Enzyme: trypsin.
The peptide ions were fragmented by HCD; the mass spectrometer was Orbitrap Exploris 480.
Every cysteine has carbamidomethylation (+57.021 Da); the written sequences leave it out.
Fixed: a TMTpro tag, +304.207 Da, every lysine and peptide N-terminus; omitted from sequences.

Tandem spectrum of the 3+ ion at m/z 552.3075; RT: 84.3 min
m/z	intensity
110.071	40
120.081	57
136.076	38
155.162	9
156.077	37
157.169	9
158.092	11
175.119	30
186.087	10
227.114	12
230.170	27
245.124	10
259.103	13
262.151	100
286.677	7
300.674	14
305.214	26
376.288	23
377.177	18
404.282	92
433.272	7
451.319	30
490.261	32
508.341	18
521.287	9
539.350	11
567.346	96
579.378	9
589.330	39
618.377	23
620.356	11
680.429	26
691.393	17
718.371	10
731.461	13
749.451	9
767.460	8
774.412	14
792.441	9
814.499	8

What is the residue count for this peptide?
12 residues long.

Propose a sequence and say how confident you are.
VYISNGQVLDSR
How sure: 0.99

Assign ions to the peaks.
262.15 y2
567.35 b2
404.28 b1
589.33 y5
136.08 imm Y
490.26 y4
175.12 y1
305.21 intact tag
680.43 b3
376.29 a1
377.18 y3
774.41 y7
259.10 int SNG
158.09 y1-NH3
539.35 a2
186.09 int GQ
245.12 y2-NH3
749.45 b4-H2O
767.46 b4
Probably co-isolated: SEVATLTAAGK [z=3] - y1 451.32, y2 508.34, b2 521.29, y3 579.38, b3 620.36, b4 691.39, b5 792.44